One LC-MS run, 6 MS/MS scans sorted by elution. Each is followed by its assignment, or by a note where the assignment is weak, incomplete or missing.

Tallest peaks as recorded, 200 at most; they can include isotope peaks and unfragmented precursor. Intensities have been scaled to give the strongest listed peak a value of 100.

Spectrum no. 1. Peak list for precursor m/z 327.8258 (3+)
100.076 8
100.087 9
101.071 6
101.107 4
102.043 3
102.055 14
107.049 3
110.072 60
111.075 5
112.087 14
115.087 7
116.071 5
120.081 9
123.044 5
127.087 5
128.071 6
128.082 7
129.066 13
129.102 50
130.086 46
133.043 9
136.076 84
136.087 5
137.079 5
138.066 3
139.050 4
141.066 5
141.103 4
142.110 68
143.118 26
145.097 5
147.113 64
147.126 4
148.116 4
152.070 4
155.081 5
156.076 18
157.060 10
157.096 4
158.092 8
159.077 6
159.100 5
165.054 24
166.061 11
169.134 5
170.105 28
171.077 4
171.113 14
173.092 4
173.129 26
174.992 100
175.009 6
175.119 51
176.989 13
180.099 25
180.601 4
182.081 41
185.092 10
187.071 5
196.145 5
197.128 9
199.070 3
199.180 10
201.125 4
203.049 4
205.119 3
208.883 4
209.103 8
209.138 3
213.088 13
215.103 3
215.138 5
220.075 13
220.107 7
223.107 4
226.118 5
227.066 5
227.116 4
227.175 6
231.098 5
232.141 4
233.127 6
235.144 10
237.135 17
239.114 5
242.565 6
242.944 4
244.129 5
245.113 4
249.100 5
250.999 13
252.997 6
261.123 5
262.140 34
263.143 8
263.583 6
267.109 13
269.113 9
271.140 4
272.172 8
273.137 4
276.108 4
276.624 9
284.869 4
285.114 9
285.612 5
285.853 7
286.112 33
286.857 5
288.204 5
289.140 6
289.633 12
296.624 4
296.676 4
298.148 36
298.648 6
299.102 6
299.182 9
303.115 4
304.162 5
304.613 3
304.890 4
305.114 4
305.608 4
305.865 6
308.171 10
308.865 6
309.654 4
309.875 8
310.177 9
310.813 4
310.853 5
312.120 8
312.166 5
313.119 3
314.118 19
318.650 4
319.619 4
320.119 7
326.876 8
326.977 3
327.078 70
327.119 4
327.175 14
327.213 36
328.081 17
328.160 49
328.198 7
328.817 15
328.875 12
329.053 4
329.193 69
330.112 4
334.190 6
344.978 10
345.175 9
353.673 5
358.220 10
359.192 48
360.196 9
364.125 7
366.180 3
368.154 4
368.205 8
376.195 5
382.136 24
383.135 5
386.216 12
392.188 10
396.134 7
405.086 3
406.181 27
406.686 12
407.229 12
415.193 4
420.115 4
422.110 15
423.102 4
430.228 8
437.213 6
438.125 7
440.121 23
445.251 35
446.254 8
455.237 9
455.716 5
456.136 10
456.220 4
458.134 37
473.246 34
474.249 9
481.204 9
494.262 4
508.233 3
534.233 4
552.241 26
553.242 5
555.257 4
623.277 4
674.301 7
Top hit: AVHEDAPDK, 99%
PTMs: none; Elemental formula: C41H64N12O16; Calculated mass: 980.4563 Da; Source protein: Protein phosphatase methylesterase 1 (PPME1, Q9Y570); Measured neutral mass: 980.456 Da; Order not fixed by the main ion series: none
Marked peaks:
  147.113 y1
  262.140 y2
  359.192 y3
  180.099 y3++
  430.228 y4
  674.301 y6
  406.181 y7++
  455.716 y8++
  171.113 b2
  308.171 b3
  437.213 b4
  552.241 b5
  276.624 b5++
  623.277 b6
  129.102 y1-H2O
  130.086 y1-NH3
  244.129 y2-H2O
  245.113 y2-NH3
  534.233 b5-H2O
  143.118 a2
  364.125 int. HED-H2O
  382.136 int. HED
  481.204 int. VHED
  101.107 imm K
  102.055 imm E
  110.072 imm H
  111.075 imm H iso1
  148.116 y1 iso1
  180.601 y3++ iso1
  263.143 y2 iso1
  360.196 y3 iso1
  406.686 y7++ iso1
  456.220 y8++ iso1
  553.242 b5 iso1

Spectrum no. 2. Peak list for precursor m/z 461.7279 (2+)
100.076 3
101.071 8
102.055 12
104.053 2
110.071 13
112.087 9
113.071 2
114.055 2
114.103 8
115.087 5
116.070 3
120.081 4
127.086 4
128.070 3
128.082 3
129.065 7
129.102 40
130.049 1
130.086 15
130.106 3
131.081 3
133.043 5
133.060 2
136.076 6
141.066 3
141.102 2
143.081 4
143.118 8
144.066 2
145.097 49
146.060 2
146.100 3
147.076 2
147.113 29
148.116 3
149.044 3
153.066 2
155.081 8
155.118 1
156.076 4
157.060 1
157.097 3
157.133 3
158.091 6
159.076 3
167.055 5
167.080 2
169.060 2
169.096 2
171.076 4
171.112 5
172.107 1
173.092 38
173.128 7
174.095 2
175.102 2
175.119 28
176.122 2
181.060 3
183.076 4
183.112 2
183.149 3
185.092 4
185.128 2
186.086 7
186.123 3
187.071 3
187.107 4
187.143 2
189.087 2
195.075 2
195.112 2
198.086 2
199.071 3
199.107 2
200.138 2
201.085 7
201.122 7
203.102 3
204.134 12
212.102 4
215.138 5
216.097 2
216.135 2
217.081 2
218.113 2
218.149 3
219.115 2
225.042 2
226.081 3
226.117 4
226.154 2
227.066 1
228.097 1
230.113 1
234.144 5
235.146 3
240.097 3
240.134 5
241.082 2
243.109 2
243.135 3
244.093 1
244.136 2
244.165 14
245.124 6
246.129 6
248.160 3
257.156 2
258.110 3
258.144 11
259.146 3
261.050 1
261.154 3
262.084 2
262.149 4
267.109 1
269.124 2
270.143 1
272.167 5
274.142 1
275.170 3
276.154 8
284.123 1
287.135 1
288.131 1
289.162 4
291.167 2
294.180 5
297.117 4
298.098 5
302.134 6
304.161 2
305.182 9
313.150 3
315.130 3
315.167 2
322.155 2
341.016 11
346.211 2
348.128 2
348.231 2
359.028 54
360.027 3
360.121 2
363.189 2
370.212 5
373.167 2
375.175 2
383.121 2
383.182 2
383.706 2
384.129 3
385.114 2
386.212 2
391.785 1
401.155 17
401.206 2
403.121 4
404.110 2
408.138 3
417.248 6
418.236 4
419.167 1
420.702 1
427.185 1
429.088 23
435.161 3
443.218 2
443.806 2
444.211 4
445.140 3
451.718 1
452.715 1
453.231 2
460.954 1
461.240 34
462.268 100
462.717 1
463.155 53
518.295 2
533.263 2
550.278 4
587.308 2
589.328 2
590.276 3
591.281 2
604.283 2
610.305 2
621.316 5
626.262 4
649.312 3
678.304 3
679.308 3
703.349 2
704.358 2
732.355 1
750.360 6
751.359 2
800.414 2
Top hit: TAESQTTGK, 98%
PTMs: none; Elemental formula: C36H63N11O17; Calculated mass: 921.4403 Da; Source protein: Deoxynucleotidyltransferase terminal-interacting protein 2 (DNTTIP2, Q5QJE6); Measured neutral mass: 921.441 Da; Order not fixed by the main ion series: T1-A2, S4-T6
Marked peaks:
  147.113 y1
  204.134 y2
  305.182 y3
  621.316 y6
  750.360 y7
  173.092 b2
  302.134 b3
  129.102 y1-H2O
  130.086 y1-NH3
  186.123 y2-H2O
  187.107 y2-NH3
  732.355 y7-H2O
  155.081 b2-H2O
  284.123 b3-H2O
  145.097 a2
  274.142 a3
  101.071 imm Q
  102.055 imm E
  130.106 y1-H2O iso1
  146.100 a2 iso1
  148.116 y1 iso1
  174.095 b2 iso1
  751.359 y7 iso1

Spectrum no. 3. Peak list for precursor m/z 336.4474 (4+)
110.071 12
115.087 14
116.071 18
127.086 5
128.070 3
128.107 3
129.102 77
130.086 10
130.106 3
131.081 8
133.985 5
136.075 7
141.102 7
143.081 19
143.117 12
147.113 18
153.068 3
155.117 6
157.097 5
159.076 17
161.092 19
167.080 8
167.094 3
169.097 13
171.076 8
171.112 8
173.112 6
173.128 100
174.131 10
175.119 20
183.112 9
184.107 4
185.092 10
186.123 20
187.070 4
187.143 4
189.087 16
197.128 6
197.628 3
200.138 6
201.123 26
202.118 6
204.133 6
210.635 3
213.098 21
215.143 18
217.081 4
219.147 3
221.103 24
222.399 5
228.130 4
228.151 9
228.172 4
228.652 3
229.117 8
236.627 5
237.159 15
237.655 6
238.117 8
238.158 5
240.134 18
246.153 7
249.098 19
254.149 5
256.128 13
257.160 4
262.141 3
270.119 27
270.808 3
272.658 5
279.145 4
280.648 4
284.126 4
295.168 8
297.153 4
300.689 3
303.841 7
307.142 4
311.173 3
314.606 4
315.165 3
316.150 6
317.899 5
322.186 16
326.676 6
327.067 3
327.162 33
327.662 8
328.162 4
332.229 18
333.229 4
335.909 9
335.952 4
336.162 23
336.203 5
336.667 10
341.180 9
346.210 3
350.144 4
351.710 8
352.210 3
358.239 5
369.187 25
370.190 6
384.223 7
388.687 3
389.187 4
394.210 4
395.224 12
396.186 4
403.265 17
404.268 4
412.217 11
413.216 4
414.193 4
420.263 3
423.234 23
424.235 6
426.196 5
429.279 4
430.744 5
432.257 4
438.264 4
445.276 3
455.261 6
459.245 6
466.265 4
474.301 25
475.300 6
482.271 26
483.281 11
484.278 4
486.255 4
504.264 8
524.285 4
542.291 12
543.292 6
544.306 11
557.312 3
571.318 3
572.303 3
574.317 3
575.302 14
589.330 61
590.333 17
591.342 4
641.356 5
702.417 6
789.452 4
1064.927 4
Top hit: VKPSAASIDAAK(+57.02)K, 75%; alternatively something unlisted, 25%
Measured neutral mass: 1341.760 Da
Marked peaks:
  147.113 y1
  332.229 y2
  403.265 y3
  474.301 y4
  237.655 y4++
  589.330 y5
  295.168 y5++
  702.417 y6
  351.710 y6++
  789.452 y7
  395.224 y7++
  430.744 y8++
  466.265 y9++
  311.173 y9+++
  228.172 b2
  641.356 b7
  129.102 y1-H2O
  130.086 y1-NH3
  571.318 y5-H2O
  572.303 y5-NH3
  130.106 y1-H2O iso1
  333.229 y2 iso1
  352.210 y6++ iso1
  404.268 y3 iso1
  590.333 y5 iso1

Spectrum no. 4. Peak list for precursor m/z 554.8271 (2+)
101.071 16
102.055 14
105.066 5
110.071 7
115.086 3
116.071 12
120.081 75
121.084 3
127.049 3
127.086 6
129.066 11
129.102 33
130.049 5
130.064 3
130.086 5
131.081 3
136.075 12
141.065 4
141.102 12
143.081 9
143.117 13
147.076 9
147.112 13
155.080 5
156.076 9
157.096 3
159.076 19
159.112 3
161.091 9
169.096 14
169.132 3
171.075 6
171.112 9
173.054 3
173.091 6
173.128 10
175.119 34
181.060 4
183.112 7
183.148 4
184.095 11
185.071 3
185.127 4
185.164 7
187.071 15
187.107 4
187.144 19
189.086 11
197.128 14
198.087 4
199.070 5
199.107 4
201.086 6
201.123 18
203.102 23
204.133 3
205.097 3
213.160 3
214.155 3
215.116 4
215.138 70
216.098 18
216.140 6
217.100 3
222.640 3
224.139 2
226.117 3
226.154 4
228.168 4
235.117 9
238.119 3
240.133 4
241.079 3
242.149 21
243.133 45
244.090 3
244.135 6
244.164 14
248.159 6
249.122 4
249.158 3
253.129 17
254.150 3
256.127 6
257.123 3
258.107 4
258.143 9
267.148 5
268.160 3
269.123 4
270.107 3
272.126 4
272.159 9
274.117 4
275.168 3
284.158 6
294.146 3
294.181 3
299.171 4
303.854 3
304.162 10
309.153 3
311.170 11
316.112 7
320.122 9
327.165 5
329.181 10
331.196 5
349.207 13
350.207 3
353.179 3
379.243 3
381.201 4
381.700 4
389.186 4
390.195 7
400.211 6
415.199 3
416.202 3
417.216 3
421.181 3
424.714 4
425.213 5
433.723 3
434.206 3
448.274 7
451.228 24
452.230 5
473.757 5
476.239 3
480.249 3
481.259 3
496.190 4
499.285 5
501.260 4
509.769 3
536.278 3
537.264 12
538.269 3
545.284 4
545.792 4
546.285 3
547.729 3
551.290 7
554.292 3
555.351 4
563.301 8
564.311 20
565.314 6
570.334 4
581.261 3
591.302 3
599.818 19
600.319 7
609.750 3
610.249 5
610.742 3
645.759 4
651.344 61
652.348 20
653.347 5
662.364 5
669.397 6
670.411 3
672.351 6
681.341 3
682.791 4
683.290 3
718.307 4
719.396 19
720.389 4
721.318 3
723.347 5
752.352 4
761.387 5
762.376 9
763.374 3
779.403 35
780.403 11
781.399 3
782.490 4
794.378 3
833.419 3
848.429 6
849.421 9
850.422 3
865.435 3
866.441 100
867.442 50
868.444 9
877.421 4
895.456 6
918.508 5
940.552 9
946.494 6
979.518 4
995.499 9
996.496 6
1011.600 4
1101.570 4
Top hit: PASALVNPLAR, 80%; alternatively something unlisted, 20%
Measured neutral mass: 1107.640 Da
Marked peaks:
  175.119 y1
  570.334 y5
  669.397 y6
  782.490 y7
  940.552 y9
  1011.600 y10
  169.096 b2
  256.127 b3
  327.165 b4
  238.119 b3-H2O
  309.153 b4-H2O
  141.102 a2
  299.171 a4

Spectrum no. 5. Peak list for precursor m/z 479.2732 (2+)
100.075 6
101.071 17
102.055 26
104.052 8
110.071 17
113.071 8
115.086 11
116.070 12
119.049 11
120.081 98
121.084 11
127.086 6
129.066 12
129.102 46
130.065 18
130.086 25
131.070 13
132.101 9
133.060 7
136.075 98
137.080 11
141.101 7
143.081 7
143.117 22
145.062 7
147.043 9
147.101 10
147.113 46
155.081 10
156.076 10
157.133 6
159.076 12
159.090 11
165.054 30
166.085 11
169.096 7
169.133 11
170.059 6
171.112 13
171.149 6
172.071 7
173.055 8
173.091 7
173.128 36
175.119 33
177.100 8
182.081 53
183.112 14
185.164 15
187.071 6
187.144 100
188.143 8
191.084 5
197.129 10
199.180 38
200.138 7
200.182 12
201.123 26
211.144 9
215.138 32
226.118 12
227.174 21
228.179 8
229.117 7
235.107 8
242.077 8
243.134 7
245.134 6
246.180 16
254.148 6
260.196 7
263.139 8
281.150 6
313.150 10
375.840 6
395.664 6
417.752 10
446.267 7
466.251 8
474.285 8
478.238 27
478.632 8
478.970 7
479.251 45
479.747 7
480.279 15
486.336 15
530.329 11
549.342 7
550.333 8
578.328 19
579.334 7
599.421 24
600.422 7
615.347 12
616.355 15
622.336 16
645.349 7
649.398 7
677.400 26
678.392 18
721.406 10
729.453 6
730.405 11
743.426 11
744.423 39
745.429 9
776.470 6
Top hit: VPPNGLVVY, 65%; alternatively something unlisted, 35%
Measured neutral mass: 956.532 Da
Marked peaks:
  182.081 y1
  281.150 y2
  550.333 y5
  197.129 b2
  578.328 b6
  677.400 b7
  776.470 b8
  263.139 y2-H2O
  169.133 a2
  136.075 imm Y
  137.080 imm Y iso1
  579.334 b6 iso1

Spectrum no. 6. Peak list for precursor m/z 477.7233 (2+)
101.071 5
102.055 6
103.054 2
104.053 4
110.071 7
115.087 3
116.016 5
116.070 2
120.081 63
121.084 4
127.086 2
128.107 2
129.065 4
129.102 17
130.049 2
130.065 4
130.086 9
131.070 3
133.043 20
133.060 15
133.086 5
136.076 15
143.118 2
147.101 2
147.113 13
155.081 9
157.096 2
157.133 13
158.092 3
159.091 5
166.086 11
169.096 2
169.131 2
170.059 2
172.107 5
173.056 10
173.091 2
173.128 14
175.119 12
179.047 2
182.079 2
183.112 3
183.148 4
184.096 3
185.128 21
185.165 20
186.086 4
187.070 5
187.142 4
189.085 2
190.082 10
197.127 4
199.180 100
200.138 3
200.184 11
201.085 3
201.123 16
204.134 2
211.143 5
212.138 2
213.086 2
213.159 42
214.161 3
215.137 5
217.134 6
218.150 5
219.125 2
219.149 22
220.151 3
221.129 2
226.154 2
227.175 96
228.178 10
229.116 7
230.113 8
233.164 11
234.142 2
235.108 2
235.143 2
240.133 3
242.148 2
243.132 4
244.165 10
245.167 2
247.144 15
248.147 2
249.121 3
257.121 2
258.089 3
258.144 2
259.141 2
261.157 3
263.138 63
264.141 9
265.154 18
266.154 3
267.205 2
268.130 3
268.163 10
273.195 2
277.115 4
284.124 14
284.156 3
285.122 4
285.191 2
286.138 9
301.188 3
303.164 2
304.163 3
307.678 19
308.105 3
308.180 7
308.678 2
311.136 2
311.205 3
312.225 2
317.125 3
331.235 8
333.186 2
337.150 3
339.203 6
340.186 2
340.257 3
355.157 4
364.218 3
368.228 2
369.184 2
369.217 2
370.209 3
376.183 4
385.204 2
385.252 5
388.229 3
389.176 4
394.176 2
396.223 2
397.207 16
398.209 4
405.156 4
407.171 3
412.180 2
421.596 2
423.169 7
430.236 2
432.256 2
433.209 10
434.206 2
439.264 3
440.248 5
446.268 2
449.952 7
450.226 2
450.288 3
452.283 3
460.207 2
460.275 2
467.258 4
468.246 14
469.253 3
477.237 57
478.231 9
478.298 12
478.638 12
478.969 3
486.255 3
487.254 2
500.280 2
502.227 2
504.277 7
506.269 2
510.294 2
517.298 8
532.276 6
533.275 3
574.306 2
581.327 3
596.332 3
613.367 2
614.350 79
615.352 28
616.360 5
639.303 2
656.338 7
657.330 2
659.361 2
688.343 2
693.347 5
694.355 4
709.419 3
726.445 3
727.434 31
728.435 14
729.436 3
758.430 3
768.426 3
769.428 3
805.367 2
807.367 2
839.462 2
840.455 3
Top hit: FVEGVC(+57.02)PF, 75%; alternatively something unlisted, 25%
Measured neutral mass: 953.432 Da
Marked peaks:
  166.086 y1
  263.138 y2
  423.169 y3
  807.367 y7
  247.144 b2
  376.183 b3
  433.209 b4
  532.276 b5
  405.156 y3-H2O
  219.149 a2
  504.277 a5
  102.055 imm E
  120.081 imm F
  133.043 imm C(cam)
  121.084 imm F iso1
  220.151 a2 iso1
  248.147 b2 iso1
  264.141 y2 iso1
  533.275 b5 iso1

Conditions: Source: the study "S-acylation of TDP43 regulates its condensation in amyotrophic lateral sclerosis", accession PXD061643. The origin of the sample is Homo sapiens. Recorded for this sample: strain: SH-SY5Y; material: cells; genotype: TurboID-TDP43 C244A mutant; extract: streptavidin pull-down. Digestion: trypsin. How were the spectra acquired? On Q Exactive, using HCD.